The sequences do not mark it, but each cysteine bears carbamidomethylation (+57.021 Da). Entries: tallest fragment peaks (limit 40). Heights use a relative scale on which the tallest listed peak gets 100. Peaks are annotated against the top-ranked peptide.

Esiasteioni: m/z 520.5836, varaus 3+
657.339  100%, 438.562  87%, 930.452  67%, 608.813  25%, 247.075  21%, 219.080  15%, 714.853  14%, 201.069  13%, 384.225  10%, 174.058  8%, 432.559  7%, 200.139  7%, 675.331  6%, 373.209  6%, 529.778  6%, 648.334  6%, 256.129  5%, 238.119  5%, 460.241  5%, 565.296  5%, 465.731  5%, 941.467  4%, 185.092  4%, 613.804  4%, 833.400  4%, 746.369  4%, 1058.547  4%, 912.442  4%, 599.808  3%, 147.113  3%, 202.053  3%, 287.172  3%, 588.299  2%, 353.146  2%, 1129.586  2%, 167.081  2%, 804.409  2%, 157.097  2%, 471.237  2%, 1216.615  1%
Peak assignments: 147.113 y1+, 373.209 y3+, 460.241 y4+, 588.299 y5+, 675.331 y6+, 746.369 y7+, 833.400 y8+, 930.452 y9+, 465.731 y9++, 1058.547 y10+, 529.778 y10++, 1129.586 y11+, 565.296 y11++, 1216.615 y12+, 608.813 y12++, 657.339 y13++, 438.562 y13+++, 714.853 y14++, 247.075 b2+, 912.442 y9-H2O+, 599.808 y12-H2O++, 648.334 y13-H2O++, 219.080 a2+, 157.097 int PS-CO, 167.081 int PS-H2O, 185.092 int PS, 200.139 int AK, 238.119 int PSA-H2O, 256.129 int PSA, 287.172 int SAK, 384.225 int PSAK
Peptide: MDPSAKPSASQSPEK
ID confidence: confident, 99%
Also possible: none
Molecular formula: C64H106N18O25S | Mass error: -0.5 ppm | Cleavages seen: 13 of 14 | Protein: Transcription factor SOX-11 (SOX11, P35716) | Residues: 126-140 | Protein's organism: Homo sapiens | Observed mass: 1558.729 Da | Order not shown by the fragments: P13-E14

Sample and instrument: The origin of the sample is Homo sapiens. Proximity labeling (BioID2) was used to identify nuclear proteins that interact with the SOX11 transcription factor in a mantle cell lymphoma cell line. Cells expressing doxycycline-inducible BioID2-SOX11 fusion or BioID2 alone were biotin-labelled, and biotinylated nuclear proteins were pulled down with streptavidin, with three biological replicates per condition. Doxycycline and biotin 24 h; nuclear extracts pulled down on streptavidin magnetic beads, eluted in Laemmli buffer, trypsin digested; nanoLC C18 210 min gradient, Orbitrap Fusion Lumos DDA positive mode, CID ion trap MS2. Recorded for this sample: strain: JVM2; material: nuclear protein extract; genotype: BioID2-SOX11 fusion; treatment: doxycycline 0.1 ug/mL and biotin 50 uM; time: 24 h; extract: streptavidin pull-down of biotinylated proteins. The peptides result from digestion with trypsin. Measured on Orbitrap Fusion Lumos (HCD).